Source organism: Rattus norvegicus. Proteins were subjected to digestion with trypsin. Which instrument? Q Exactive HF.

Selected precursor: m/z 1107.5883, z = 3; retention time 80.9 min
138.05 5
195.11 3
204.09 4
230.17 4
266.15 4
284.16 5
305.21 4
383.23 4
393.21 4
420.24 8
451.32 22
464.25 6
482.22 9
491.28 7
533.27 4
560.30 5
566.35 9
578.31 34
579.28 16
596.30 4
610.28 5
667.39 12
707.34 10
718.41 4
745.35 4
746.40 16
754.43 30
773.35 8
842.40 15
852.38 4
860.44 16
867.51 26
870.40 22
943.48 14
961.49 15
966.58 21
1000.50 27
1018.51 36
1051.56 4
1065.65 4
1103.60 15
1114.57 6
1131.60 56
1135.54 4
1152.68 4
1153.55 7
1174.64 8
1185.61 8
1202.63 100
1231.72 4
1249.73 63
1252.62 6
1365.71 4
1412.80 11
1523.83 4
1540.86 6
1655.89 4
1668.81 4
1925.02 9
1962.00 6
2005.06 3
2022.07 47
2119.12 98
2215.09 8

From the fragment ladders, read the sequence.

With m/z 1107.5883 and charge 3+, the precursor has a neutral mass of 3319.743 Da.

y series, reading in from the C-terminus, initial value water plus a proton (19.018):
y1 451.32: +432.30 = K(+304.21)
y2 566.35: +115.03 = D
y3 667.39: +101.04 = T
y4 754.43: +87.04 = S
y5 867.51: +113.08 = L/I
y6 966.58: +99.07 = V
y7 1065.65: +99.07 = V
y8 1152.68: +87.03 = S
y9 1249.73: +97.05 = P
y10 1412.80: +163.07 = Y
y11 1540.86: +128.06 = Q
y12 1655.89: +115.03 = D
y ion 1925.02: +269.13 = a gap, left open
y ion 2022.07: +97.05 = P
y ion 2119.12: +97.05 = P
MH+ minus the last y ion: 1201.63 = a gap, left open

From the N-terminus, the b series, with one proton (1.007) as its origin:
b1 420.24: +419.23 = D with the terminal +304.21
b2 491.28: +71.04 = A
b3 578.31: +87.03 = S
b5 746.40: +168.09 = a mass that would fit A + P
b6 860.44: +114.04 = N
b7 961.49: +101.05 = T
b8 1018.51: +57.02 = G
b9 1131.60: +113.09 = L/I
b10 1202.63: +71.03 = A

That gives [TMTpro]-DAS(168.09 Da)NTGLAPP(269.13 Da)DQYPSVVLSTDK[TMTpro]; these steps do not settle the rest. Leu and Ile weigh the same, so both are written L.

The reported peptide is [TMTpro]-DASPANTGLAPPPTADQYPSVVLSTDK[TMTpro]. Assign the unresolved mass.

PA accounts for the 168.09 gap (calc. 168.090).
PTA accounts for the 269.13 gap (calc. 269.138).
Its calculated mass is 3319.743 Da, and the precursor gives 3319.743.

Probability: 0.99
Fragment ions: y1 (451.32); y2 (566.35); y3 (667.39); y4 (754.43); y5 (867.51); y6 (966.58); y7 (1065.65); y8 (1152.68); y9 (1249.73); y10 (1412.80); y11 (1540.86); y12 (1655.89); y15 (1925.02); y16 (2022.07); y17 (2119.12); b1 (420.24); b2 (491.28); b3 (578.31); b5 (746.40); b6 (860.44); b7 (961.49); b8 (1018.51); b9 (1131.60); b10 (1202.63); y9-H2O (1231.72); y11-NH3 (1523.83); y16-NH3 (2005.06); y17-NH3^2 (1051.56); b3-H2O (560.30); b7-H2O (943.48); b8-H2O (1000.50); b9-NH3 (1114.57); b10-NH3 (1185.61); a5 (718.41); a9 (1103.60); a10 (1174.64); internal-PP (195.11); internal-APP (266.15); internal-PSV (284.16); internal-PSVV (383.23); internal-PPPT (393.21); internal-PPPTA (464.25); internal-PPTAD (482.22); internal-PPPTAD (579.28); internal-PPTADQ (610.28); intact tag (305.21)